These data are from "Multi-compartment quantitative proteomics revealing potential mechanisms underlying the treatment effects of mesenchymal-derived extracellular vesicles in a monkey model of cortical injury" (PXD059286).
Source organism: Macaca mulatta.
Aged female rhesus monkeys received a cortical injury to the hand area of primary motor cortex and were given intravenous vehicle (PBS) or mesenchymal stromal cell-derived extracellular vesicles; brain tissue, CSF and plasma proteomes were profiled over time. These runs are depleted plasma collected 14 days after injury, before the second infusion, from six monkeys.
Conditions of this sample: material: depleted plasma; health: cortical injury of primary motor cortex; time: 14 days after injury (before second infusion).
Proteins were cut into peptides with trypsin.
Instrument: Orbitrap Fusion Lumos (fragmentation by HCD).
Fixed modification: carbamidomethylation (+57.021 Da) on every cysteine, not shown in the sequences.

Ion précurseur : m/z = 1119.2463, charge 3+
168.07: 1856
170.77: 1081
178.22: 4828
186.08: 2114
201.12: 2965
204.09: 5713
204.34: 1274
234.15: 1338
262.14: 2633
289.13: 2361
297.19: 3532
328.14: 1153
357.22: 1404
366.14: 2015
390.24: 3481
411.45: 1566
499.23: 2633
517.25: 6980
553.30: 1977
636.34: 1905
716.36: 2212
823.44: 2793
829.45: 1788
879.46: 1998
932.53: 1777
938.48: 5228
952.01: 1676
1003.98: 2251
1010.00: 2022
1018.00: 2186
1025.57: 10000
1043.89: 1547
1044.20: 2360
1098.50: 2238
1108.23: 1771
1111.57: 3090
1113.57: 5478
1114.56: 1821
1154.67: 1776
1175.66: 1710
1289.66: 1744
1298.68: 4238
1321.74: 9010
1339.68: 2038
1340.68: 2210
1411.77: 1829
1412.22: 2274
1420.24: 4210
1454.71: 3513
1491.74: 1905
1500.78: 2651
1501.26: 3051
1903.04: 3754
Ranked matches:
#1 EVKCPFPLRPDN[+0.9840]GFVNYPAKPVLYYKDK, unlikely
Ion assignments: {"201.12": "a2", "262.14": "y2", "289.13": "int(KC)", "297.19": "int(PAK)", "357.22": "b3", "390.24": "y3", "499.23": "b4-H2O", "517.25": "b4", "553.30": "y4", "636.34": "int(PVLYY)", "716.36": "y5", "829.45": "y6", "1018.00": "b17(2+)", "1025.57": "y8", "1113.57": "precursor-NH3(3+)", "1289.66": "y22-NH3(2+)", "1321.74": "y11", "1339.68": "b11", "1340.68": "b11 iso1", "1420.24": "y24(2+)", "1454.71": "b12", "1491.74": "y25-NH3(2+)"}